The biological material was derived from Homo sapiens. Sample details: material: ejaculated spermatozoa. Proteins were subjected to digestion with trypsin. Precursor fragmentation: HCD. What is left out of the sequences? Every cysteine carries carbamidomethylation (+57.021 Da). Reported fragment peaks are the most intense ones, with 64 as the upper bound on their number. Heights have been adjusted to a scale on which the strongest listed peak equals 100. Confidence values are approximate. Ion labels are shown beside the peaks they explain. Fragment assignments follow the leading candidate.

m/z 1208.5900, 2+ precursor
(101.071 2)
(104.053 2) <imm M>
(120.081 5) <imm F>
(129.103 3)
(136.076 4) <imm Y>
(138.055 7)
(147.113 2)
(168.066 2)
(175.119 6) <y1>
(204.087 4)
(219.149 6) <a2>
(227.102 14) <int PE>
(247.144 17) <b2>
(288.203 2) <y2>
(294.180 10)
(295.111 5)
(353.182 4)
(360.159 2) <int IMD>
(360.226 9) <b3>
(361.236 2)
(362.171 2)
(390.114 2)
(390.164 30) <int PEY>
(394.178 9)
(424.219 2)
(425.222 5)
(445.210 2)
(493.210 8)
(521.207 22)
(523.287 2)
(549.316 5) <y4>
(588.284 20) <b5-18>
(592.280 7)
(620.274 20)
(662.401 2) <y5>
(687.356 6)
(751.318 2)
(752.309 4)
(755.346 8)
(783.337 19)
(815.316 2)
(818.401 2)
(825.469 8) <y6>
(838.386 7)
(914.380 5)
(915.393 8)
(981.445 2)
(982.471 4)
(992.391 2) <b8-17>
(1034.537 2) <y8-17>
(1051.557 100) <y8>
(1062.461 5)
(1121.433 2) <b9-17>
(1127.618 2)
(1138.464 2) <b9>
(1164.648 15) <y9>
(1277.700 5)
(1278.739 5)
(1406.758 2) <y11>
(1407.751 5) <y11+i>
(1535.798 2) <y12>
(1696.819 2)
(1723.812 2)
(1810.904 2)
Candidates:
#1 VFIMDNCEELIPEYLNFIR at M+1, probability 90%
Modifications: only the fixed ones; Chemical formula: C110H167N25O32S2; Matched intensity: 56%; Bond coverage: 12 of 18; Organism: Homo sapiens